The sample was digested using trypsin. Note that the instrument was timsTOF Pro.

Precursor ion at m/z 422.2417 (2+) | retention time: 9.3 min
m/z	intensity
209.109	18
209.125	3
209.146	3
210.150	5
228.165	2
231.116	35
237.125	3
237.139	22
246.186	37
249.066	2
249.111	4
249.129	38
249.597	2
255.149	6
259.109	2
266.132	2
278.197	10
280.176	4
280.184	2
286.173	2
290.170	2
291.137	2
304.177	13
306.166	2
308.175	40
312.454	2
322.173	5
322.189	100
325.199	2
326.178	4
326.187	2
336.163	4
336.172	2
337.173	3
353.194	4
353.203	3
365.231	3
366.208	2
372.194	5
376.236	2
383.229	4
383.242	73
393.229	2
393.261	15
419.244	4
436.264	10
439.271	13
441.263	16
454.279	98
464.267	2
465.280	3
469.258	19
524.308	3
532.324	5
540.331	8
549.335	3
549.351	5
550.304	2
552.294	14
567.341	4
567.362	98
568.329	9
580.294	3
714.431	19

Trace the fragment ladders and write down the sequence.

Precursor m/z 422.2417 at 2+ works out to 842.469 Da neutral mass.

The y series is read from the C-terminus and starts from water plus a proton (19.018):
y2 246.186: +227.168 = maybe K + V; order not shown
y3 383.242: +137.056 = H
y4 454.279: +71.037 = A
y5 567.362: +113.083 = L/I
y6 714.431: +147.069 = F
Subtract the last y ion from the whole peptide (MH+): 129.05 = E

What the steps support is EFLAH<gap 227.168>; they leave the rest open. L stands for leucine or isoleucine, which have the same mass.

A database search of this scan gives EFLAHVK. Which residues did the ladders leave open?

The gap of 227.168 is VK, calculated 227.163.
The whole peptide comes to 842.465 Da, against 842.469 measured.

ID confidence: 99%
Identified fragments: 246.186 is y_2, 259.109 is b_2-18, 308.175 is internal-AHV, 322.189 is internal-LAH, 365.231 is y_3-18, 372.194 is b_3-18, 383.242 is y_3, 454.279 is y_4, 469.258 is internal-FLAH, 567.362 is y_5, 580.294 is b_5-18, 714.431 is y_6